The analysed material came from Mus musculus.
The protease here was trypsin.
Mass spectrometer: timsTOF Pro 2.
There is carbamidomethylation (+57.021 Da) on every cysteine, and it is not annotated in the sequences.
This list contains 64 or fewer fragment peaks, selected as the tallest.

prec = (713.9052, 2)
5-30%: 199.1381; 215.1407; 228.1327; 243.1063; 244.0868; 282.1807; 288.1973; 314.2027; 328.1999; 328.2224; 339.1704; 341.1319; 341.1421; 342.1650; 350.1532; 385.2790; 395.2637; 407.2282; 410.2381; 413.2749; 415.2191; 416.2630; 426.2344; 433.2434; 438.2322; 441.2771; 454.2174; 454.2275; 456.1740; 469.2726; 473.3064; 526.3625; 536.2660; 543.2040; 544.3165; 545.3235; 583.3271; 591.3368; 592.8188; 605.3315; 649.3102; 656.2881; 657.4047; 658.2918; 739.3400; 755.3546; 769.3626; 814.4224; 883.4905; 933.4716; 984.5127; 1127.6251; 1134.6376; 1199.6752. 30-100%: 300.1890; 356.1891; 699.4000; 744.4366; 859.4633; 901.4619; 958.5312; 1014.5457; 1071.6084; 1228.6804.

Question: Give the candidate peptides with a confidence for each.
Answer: LNQLVDSLQQLR (confident)

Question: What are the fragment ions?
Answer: 228.1327 b2, 288.1973 y2, 328.1999 a3, 339.1704 b3-NH3, 356.1891 b3, 415.2191 int. LVDS, 416.2630 y3, 469.2726 b4, 544.3165 y4, 591.3368 y10-H2O++, 657.4047 y5, 744.4366 y6, 859.4633 y7, 883.4905 b8, 958.5312 y8, 1071.6084 y9, 1199.6752 y10

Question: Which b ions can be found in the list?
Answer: b2, b3, b4 and b8.

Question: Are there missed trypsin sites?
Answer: No site was missed.

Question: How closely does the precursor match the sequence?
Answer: The theoretical value, m/z 713.9043, yields a relative error of +1.3 ppm.